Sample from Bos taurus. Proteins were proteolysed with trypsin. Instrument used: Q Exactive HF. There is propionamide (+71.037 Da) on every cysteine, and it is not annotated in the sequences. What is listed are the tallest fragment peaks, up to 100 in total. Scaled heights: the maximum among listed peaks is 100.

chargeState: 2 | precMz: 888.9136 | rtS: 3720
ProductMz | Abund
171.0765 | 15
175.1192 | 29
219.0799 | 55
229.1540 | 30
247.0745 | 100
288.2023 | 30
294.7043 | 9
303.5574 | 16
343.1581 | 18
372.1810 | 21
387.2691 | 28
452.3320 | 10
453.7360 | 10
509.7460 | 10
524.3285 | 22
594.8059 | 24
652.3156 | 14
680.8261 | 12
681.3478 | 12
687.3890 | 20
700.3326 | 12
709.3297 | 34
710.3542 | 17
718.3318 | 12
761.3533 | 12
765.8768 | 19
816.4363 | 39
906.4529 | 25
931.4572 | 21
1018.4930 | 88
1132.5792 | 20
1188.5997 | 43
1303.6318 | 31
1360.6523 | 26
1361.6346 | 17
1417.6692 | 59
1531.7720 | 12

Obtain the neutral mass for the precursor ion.
Neutral mass = 2 × (m/z − 1.00728) = 1775.813 Da.

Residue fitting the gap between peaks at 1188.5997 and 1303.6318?
The gap equals 115.0321 and corresponds to asparagine (N) with deamidation, which has a residue mass of 115.0269.

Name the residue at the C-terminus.
Arginine (R)

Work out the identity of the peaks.
- 175.1192: y1
- 288.2023: y2
- 387.2691: y3
- 524.3285: y4
- 687.3890: y5
- 816.4363: y6
- 931.4572: y7
- 1018.4930: y8
- 509.7460: y8(2+)
- 1188.5997: y10
- 594.8059: y10(2+)
- 1303.6318: y11
- 652.3156: y11(2+)
- 1360.6523: y12
- 680.8261: y12(2+)
- 1417.6692: y13
- 709.3297: y13(2+)
- 765.8768: y14(2+)
- 247.0745: b2
- 700.3326: y13-18(2+)
- 219.0799: a2
- 343.1581: internal-LGGN(+0.98)

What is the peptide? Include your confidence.
DMLGGN(+0.98)GISDEYHVIR (very strong, 99%)

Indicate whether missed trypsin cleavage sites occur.
The peptide contains none.

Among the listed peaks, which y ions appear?
y1, y2, y3, y4, y5, y6, y7, y8, y10, y11, y12, y13 and y14.